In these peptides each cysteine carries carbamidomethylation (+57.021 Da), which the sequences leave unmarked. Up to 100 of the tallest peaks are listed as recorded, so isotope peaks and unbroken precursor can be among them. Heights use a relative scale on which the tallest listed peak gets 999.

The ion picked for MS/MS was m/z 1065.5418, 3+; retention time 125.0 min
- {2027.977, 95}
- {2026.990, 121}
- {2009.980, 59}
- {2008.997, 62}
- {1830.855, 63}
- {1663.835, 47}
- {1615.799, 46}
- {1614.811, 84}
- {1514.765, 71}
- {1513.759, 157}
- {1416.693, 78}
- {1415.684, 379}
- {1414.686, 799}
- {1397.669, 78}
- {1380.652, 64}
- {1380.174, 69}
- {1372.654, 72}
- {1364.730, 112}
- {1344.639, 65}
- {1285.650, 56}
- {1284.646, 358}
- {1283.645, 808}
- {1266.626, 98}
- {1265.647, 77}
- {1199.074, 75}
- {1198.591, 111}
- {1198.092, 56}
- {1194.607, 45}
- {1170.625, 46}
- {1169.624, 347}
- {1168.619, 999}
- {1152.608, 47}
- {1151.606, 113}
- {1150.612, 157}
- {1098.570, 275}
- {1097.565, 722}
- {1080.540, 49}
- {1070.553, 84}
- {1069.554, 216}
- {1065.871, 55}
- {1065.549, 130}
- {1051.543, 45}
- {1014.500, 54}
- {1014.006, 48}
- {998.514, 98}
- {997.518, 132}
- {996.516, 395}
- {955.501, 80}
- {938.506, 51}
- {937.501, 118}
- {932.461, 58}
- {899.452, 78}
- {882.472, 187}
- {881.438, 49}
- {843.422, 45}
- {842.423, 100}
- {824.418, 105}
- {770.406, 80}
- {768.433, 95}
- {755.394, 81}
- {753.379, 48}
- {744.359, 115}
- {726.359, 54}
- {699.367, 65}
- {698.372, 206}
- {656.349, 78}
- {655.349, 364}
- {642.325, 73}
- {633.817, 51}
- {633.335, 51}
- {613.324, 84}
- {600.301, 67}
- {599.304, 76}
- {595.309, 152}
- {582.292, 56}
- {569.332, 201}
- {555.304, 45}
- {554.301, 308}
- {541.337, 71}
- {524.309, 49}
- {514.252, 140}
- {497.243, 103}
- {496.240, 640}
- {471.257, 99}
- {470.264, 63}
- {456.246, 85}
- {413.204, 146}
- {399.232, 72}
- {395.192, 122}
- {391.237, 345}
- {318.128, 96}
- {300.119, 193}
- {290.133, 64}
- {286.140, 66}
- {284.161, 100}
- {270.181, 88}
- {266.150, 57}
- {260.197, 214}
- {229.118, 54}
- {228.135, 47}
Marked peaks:
1168.619: b(12)
1283.645: y(10)
1414.686: y(11)
1097.565: y(9)
996.516: y(8)
1415.684: y(11) iso1
655.349: y(5)
1284.646: y(10) iso1
1169.624: b(12) iso1
391.237: y(3)
554.301: y(4)
1098.570: y(9) iso1
1069.554: b(11)
260.197: y(2)
698.372: b(7)
569.332: b(6)
882.472: y(7)
1513.759: y(12)
1150.612: b(12)-H2O
413.204: int. PVSE
514.252: int. PVSET
997.518: y(8) iso1
1065.549: precursor+++
2026.990: y(17)
937.501: b(10)-H2O
1151.606: b(12)-H2O iso1
1364.730: b(14)
824.418: b(9)-H2O
842.423: b(9)
284.161: int. PVS
1266.626: y(10)-NH3
998.514: y(8) iso2
318.128: int. MW
768.433: y(6)
2027.977: y(17) iso1
270.181: b(3)
456.246: b(5)
1070.553: b(11) iso1
1614.811: y(13)
613.324: int. PVSETV
755.394: b(8)
955.501: b(10)
1416.693: y(11) iso2
1397.669: y(11)-NH3
656.349: y(5) iso1
642.325: y(10)++
541.337: a(6)
1514.765: y(12) iso1
286.140: int. VEG
290.133: int. MW-CO
2008.997: y(17)-H2O
266.150: int. PVS-H2O
1285.650: y(10) iso2
1014.500: y(17)++ iso1
229.118: int. VE
633.817: y(10)-NH3++
938.506: b(10)-H2O iso1
1080.540: y(9)-NH3
1014.006: y(17)++
1152.608: b(12)-H2O iso2
228.135: int. LN
1170.625: b(12) iso2
555.304: y(4) iso1
843.422: b(9) iso1
1051.543: b(11)-H2O
Suggested sequence: AVVEGLEGSLNVPVSETVMWTNNITYMLK
Conf.: 99%
Other possibilities: none close
Modifications: none
Elemental formula: C142H228N34O45S2
Error: -0.1 ppm
Share of listed intensity explained: 78%
Cleavages seen: 22 of 28
Protein match: Ferrienterobactin receptor (fepA, P05825)
Protein positions: 583-611
Taxon: Escherichia coli
Measured neutral mass: 3193.604 Da
Order taken from the database: A1-V3, E4-G5, P13-V14, S15-E16, L28-K29

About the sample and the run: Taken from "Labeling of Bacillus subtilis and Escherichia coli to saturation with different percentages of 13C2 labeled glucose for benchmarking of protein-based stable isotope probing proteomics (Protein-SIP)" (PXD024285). Species listed for the study: Escherichia coli and Bacillus subtilis subsp. subtilis 6051-HGW. The sample: strain: K12; material: cells; medium: M9 minimal medium with glucose; treatment: glucose-2-13C labeling; dose: 0% 13C2 glucose (natural abundance). Protease used: trypsin. MS/MS on Q Exactive Plus, fragmentation by HCD.